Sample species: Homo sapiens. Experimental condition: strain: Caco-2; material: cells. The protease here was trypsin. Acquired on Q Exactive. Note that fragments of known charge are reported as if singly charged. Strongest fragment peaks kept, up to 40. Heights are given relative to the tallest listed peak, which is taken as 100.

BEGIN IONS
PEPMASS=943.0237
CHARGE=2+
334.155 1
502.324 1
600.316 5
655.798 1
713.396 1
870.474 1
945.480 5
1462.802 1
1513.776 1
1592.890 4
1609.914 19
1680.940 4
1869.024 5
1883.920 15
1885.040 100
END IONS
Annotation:
y4	502.324
b6	600.316
b7	713.396
y14-NH3	1592.890
y14	1609.914
y15	1680.940
prec	1885.040
First choice: GFAPNILENKEGLELLK
P(correct): 0.90
Mods: none | Explained intensity: 82% | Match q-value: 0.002 | Taxon: Homo sapiens | Measured neutral mass: 1884.033 Da | Termini: one end was not made by the enzyme | Order not shown by the fragments: G1-F2, P4-I6, E8-L13, E14-K17